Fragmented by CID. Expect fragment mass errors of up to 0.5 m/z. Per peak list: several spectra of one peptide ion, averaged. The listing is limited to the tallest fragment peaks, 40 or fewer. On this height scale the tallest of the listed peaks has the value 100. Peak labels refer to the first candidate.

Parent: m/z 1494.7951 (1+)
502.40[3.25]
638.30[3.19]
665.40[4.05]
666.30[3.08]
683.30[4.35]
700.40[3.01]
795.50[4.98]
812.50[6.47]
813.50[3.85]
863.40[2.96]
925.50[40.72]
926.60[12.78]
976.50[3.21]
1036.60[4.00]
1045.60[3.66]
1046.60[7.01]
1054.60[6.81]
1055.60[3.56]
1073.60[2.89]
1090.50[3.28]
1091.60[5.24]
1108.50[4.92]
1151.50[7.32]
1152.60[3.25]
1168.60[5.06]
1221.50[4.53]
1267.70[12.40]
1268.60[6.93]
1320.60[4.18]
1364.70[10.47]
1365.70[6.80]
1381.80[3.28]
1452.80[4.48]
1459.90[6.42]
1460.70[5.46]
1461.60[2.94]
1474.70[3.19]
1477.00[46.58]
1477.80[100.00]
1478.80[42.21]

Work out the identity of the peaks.
precursor-NH3 at 1477.80 | y7 at 925.50 | y7 isotope at 926.60 | y10 at 1267.70 | y11-NH3 at 1364.70 | y10 isotope at 1268.60 | y8 at 1054.60 | y11-NH3 isotope at 1365.70 | y9 at 1168.60 | y8 isotope at 1055.60 | b9-H2O at 1090.50

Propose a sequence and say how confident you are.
{"INVNEIFYDLVR": "firm"}

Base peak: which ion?
The peak at m/z 1477.80 comes from precursor-NH3, that is, the whole peptide after loss of ammonia.

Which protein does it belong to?
Ras-related protein Rap-1A (Rap1a, P62836), residues 152 to 163 (other genes whose proteins hold it: 1).

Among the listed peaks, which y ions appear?
y7, y8, y9 and y10.